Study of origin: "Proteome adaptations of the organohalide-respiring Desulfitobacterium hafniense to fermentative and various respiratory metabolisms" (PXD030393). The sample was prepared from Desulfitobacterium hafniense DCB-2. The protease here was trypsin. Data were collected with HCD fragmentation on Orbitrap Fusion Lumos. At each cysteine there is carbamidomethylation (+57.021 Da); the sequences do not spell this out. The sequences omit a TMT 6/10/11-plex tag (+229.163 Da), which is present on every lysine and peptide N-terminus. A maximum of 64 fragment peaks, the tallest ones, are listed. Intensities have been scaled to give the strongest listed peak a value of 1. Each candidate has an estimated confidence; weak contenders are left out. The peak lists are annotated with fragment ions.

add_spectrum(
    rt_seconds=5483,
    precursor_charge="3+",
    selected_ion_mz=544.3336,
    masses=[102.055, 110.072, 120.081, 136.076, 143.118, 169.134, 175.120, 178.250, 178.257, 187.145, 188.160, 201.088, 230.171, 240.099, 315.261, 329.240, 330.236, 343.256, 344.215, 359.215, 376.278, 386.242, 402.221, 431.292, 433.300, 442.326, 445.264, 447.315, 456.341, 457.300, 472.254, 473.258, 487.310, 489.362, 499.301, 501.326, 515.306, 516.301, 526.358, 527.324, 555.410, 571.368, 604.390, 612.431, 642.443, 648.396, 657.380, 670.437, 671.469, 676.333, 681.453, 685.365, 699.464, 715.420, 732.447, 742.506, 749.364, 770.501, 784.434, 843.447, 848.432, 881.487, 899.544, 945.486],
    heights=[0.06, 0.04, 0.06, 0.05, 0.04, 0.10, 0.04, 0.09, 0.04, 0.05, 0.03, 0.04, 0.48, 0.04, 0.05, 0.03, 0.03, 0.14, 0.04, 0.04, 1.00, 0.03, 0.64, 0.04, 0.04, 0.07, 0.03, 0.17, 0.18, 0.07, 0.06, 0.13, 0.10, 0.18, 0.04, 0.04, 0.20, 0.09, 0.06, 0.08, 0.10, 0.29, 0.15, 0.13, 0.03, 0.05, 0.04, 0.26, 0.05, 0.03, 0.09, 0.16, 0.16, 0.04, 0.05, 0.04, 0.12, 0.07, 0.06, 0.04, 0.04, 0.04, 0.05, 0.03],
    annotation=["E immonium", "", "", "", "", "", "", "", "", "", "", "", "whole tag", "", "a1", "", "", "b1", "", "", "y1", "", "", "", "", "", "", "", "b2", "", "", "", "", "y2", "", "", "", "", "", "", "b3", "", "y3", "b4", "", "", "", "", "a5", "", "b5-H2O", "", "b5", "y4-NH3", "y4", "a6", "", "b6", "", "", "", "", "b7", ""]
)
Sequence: LLVGSAEQDLK [confident]
Error: +5.1 ppm | Cleavages seen: 10 of 10 | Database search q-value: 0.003 | Source protein: inorganic diphosphatase (Dhaf_1515, B8FP42) | Taxon: Desulfitobacterium hafniense | Neutral mass: 1629.979 Da